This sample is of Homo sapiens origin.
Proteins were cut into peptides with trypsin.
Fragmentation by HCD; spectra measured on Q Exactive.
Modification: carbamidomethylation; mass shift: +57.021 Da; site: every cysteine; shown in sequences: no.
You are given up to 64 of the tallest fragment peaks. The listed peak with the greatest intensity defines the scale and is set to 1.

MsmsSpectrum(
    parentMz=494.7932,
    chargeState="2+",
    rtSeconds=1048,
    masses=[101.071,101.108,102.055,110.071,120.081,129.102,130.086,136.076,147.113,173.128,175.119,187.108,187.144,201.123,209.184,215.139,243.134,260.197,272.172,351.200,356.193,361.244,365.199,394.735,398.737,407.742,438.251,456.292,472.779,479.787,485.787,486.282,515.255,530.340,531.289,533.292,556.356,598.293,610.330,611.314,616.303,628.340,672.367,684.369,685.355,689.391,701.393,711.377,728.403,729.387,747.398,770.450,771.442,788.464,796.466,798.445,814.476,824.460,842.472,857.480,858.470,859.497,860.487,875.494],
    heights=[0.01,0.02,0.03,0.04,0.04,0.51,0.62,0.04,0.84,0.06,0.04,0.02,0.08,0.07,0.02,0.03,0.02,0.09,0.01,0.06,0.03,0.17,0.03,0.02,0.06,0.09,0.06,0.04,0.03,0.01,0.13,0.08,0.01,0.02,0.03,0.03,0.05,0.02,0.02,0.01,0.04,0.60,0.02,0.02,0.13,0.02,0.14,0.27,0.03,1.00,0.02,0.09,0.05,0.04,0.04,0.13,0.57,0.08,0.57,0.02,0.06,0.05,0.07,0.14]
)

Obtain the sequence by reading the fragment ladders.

Precursor m/z 494.7932, charge 2+, neutral mass 987.572 Da.

y ions, from the C-terminus, starting at water plus a proton (19.018):
y1 147.113: +128.095 = K
y2 260.197: +113.084 = L/I
y3 361.244: +101.047 = T
y5 533.292: +172.048 = a gap, perhaps D + G
y6 689.391: +156.099 = R
y7 788.464: +99.073 = V
y8 875.494: +87.030 = S
Difference between MH+ and the last y ion: 113.09 = L/I

b ions in order from the N-terminus, measured from a proton (1.007):
b2 201.123: +200.116 = a gap, perhaps L/I + S, or T + V
b4 456.292: +255.169 = a gap, perhaps R + V
b6 628.340: +172.048 = a gap, perhaps D + G
b7 729.387: +101.047 = T
b8 842.472: +113.085 = L/I
From the final b ion to the whole peptide (MH+ minus water): 128.10 = K

From these steps alone: LSVR[172.048]TLK. L is written for L/I.

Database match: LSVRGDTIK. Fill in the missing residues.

The gap of 172.048 is GD, calculated 172.048.
Peptide mass: 987.571 Da (calculated).

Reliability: 0.99
Identified fragments: 101.108 -> imm(K), 129.102 -> y1-H2O, 130.086 -> y1-NH3, 147.113 -> y1, 173.128 -> a2, 187.108 -> int. SV, 187.144 -> int. TI-CO, 201.123 -> b2, 215.139 -> int. TI, 260.197 -> y2, 356.193 -> b7-H2O++, 361.244 -> y3, 365.199 -> b7++, 394.735 -> y7++, 438.251 -> y8++, 456.292 -> b4, 485.787 -> prec-H2O++, 486.282 -> prec-NH3++, 533.292 -> y5, 610.330 -> b6-H2O, 611.314 -> b6-NH3, 628.340 -> b6, 672.367 -> y6-NH3, 689.391 -> y6, 701.393 -> a7, 711.377 -> b7-H2O, 729.387 -> b7, 770.450 -> y7-H2O, 771.442 -> y7-NH3, 788.464 -> y7, 814.476 -> a8, 824.460 -> b8-H2O, 842.472 -> b8, 857.480 -> y8-H2O, 858.470 -> y8-NH3, 875.494 -> y8